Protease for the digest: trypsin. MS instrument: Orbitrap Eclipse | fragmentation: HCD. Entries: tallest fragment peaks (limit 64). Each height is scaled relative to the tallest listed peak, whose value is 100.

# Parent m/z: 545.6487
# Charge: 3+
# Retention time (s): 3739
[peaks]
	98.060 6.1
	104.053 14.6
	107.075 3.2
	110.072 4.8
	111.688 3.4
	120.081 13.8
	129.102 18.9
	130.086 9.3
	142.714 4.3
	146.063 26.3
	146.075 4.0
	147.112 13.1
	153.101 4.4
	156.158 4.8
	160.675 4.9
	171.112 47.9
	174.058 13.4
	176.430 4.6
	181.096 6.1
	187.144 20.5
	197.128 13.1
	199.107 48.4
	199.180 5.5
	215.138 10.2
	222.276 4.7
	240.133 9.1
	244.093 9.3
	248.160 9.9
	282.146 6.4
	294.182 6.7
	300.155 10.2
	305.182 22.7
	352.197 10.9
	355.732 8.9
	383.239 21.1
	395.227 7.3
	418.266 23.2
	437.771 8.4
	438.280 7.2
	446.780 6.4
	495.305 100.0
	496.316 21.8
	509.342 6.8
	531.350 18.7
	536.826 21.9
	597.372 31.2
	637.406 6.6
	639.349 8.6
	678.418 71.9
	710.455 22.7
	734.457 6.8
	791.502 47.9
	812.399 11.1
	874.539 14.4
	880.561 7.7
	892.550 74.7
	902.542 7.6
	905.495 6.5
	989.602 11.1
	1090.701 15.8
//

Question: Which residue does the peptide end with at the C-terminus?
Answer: K = lysine.

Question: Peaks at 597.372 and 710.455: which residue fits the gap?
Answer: The difference is 113.083, which corresponds to leucine or isoleucine (L/I), residue mass 113.084.

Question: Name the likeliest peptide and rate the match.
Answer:
#1 [Acetyl]-MDQKPLGLLTIHVK | 99%

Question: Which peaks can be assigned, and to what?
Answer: y1 = 147.112; y3 = 383.239; y5 = 597.372; y6 = 710.455; y6++ = 355.732; y8 = 880.561; y10 = 1090.701; b1 = 174.058; b7 = 812.399; y1-H2O = 129.102; y1-NH3 = 130.086; a1 = 146.063; TIH internal = 352.197; imm(M) = 104.053; imm(H) = 110.072
Probably co-isolated: TPTLFLLGTK (2+, m/z 545.83): b2 = 199.107; y2 = 248.160; b3 = 300.155; y3 = 305.182; y4 = 418.266; y5 = 531.350; y6 = 678.418; y7 = 791.502; y8 = 892.550; y9 = 989.602